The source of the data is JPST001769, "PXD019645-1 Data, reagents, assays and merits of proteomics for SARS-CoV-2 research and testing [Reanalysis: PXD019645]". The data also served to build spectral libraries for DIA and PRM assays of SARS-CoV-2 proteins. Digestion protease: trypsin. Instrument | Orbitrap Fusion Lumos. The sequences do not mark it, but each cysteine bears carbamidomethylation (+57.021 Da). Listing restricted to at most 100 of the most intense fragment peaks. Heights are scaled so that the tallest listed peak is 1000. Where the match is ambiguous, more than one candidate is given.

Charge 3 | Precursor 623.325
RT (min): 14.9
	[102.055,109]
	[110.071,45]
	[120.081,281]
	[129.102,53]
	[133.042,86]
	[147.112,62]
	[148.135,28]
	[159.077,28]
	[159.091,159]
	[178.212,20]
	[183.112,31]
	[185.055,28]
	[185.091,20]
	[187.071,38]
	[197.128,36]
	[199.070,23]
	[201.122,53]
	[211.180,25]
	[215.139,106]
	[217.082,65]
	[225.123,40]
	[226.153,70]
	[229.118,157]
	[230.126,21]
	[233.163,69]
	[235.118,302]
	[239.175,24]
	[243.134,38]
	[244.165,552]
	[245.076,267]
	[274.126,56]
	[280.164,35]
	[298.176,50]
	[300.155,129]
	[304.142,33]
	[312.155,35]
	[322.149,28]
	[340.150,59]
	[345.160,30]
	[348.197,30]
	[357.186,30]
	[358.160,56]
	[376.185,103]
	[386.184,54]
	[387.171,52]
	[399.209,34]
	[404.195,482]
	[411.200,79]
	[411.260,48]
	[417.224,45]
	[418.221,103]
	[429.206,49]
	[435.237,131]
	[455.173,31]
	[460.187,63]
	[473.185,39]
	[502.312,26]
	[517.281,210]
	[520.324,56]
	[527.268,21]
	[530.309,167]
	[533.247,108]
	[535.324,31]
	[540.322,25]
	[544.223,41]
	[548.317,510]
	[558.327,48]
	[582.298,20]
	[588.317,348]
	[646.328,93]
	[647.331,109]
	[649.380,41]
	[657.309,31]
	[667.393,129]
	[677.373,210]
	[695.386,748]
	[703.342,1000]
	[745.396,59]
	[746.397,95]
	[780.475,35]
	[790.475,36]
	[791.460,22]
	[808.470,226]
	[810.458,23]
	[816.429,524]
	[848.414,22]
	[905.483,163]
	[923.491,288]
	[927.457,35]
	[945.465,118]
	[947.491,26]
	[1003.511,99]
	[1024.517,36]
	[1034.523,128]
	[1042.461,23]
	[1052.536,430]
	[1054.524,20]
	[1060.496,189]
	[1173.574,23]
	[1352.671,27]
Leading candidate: HPSIIFIDELDALCPK (firm)
Mods: only the fixed ones; Chemical formula: C85H134N20O25S; Bonds covered: 14 of 15; Observed mass: 1866.953 Da; Residues whose order the peaks leave open: H1-P2
Peaks accounted for:
147.112  y1
244.165  y2
404.195  y3
517.281  y4
588.317  y5
703.342  y6
816.429  y7
945.465  y8
1060.496  y9
1173.574  y10
235.118  b2
322.149  b3
435.237  b4
548.317  b5
695.386  b6
348.197  b6++
808.470  b7
923.491  b8
1052.536  b9
129.102  y1-H2O
226.153  y2-H2O
386.184  y3-H2O
387.171  y3-NH3
927.457  y8-H2O
304.142  b3-H2O
417.224  b4-H2O
530.309  b5-H2O
677.373  b6-H2O
905.483  b8-H2O
1034.523  b9-H2O
520.324  a5
667.393  a6
780.475  a7
159.077  internal DA-CO
183.112  internal SI-H2O
185.091  internal PS
187.071  internal DA
201.122  internal SI
215.139  internal EL-CO
217.082  internal DE-CO
225.123  internal EL-H2O
229.118  internal ID
243.134  internal EL
245.076  internal DE
280.164  internal PSI-H2O
298.176  internal PSI
300.155  internal LDA
340.150  internal IDE-H2O
345.160  internal ALC
358.160  internal IDE
376.185  internal FID
411.260  internal PSII
460.187  internal DALC
473.185  internal DELD
558.327  internal PSIIF
102.055  immonium E
110.071  immonium H
120.081  immonium F
133.042  immonium C(cam)